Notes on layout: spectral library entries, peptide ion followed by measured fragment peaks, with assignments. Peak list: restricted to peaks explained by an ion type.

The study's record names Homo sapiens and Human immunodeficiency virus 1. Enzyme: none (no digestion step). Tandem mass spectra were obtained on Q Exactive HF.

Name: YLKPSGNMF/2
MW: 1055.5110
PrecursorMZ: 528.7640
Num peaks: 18
84.081 39 imm(K-17)
86.097 100 imm(L/I)
104.053 60 imm(M)
120.081 88 imm(F)
136.076 73 imm(Y)
166.086 48 y1
249.160 42 a2
277.155 8 b2
297.127 8 y2
356.156 9 int. PSGN
487.197 4 int. PSGNM
635.249 4 y6-17
652.276 7 y6
743.371 4 b7-17
760.398 25 b7
763.342 5 y7-17
780.370 21 y7
891.440 7 b8
Confidence in the match: 0.98

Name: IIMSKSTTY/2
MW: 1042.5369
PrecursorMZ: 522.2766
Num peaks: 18
74.060 2 imm(T)
84.081 14 imm(K-17)
86.097 100 imm(L/I)
104.053 3 imm(M)
136.076 11 imm(Y)
182.081 12 y1
199.180 95 a2
216.134 5 int. SK
227.176 28 b2
283.129 3 y2
329.164 1 int. MSK-18
347.175 4 int. MSK
434.207 4 int. MSKS
599.303 5 y5
686.335 12 y6
799.366 2 y7-18
817.376 33 y7
930.459 3 y8
Confidence in the match: 0.99

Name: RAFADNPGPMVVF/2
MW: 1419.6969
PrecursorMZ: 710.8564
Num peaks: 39
120.081 12 imm(F)
155.082 1 int. PG
166.086 11 y1
171.149 4 int. VV-28
199.144 6 int. VV
201.106 4 int. PM-28
229.101 10 int. PM
265.155 26 y2
328.169 10 int. PMV
375.214 2 b3
383.175 8 int. PGPM
427.238 3 int. PMVV
446.252 1 b4
454.723 2 b9-18(2+)
482.244 11 int. PGPMV
520.242 1 b10-18(2+)
561.278 16 b5
581.312 6 int. PGPMVV
592.318 3 y5
657.311 2 b6-18
658.293 2 b6-17
675.322 51 b6
746.391 9 y7
772.374 5 b7
801.401 3 a8
811.385 1 b8-18
812.366 6 b8-17
829.396 100 b8
898.457 1 a9
909.421 12 b9-17
926.450 90 b9
1029.494 12 a10
1040.463 9 b10-17
1057.489 82 b10
1128.563 24 a11
1139.531 7 b11-17
1156.558 61 b11
1227.631 1 a12
1255.625 6 b12
Confidence in the match: 0.99